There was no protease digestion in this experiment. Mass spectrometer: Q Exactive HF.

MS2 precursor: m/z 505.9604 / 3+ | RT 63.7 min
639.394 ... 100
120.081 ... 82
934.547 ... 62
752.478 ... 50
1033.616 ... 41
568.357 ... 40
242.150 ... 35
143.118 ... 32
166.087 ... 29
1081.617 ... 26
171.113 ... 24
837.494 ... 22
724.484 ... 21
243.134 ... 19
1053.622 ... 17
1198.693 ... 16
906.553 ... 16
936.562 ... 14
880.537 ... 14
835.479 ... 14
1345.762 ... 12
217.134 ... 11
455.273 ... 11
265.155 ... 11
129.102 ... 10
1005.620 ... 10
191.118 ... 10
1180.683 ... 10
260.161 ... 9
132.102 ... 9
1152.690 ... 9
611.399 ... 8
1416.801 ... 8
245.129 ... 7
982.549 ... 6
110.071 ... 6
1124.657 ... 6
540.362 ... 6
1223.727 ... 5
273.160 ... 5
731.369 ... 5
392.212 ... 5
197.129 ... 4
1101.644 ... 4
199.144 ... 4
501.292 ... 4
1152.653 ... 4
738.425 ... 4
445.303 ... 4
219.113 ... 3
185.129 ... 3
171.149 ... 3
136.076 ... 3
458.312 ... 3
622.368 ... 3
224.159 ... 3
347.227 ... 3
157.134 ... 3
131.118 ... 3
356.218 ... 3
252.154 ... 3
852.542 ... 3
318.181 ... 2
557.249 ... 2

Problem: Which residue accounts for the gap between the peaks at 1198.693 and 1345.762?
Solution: Peak-to-peak difference 147.069; matches phenylalanine (F), residue mass 147.068.

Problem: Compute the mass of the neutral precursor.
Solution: 1514.859 Da, the result of (m/z minus 1.00728) times 3.

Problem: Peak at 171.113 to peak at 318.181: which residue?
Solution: Between the peaks lies a gap of 147.068, matching phenylalanine (F), for which the residue mass is 147.068.

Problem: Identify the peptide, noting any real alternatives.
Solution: VAFPPRAKDGLVVF
Confidence: 0.99

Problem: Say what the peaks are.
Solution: 120.081 (imm(F)), 143.118 (a2), 166.087 (y1), 171.113 (b2), 1198.693 (y11), 1345.762 (y12), 265.155 (y2), 1180.683 (y11-H2O), 1416.801 (y13), 982.549 (b9), 1124.657 (a11), 1101.644 (y10), 1152.653 (b11), 318.181 (b3)

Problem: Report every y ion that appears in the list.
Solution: y1, y2, y10, y11, y12 and y13.

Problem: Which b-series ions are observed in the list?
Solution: b2, b3, b9 and b11.